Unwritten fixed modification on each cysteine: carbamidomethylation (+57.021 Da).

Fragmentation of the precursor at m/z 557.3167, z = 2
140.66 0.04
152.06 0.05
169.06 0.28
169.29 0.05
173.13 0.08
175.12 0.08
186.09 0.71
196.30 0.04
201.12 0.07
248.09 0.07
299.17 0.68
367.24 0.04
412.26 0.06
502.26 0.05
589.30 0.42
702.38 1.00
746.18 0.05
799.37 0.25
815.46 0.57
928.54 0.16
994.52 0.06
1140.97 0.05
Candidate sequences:
  GQLIISTPER: 0.99
PTMs: none; Calculated monoisotopic mass: 1112.6190 Da; Precursor error: -0.1 ppm; Bond coverage: 6 of 9; Taxon: Caenorhabditis elegans; Residues the ladder does not order: G1-Q2, T7-E9
Assigned peaks:
m/z 175.12: y(1)
m/z 502.26: y(4)
m/z 589.30: y(5)
m/z 702.38: y(6)
m/z 815.46: y(7)
m/z 928.54: y(8)
m/z 186.09: b(2)
m/z 299.17: b(3)
m/z 412.26: b(4)
m/z 169.06: b(2)-NH3
m/z 173.13: IS-CO internal
m/z 201.12: IS internal

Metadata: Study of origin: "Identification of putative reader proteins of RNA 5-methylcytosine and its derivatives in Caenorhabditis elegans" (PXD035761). The specimen is from Caenorhabditis elegans. Conditions of this sample: material: whole worm lysate, RNA bait pulldown; time: gravid adult; medium: NGM plates with E. coli HB101. Cleavage enzyme: trypsin. Instrument for these spectra: Q Exactive. The peak lists were processed by MaxQuant, which moves fragments of known charge to their 1+ m/z.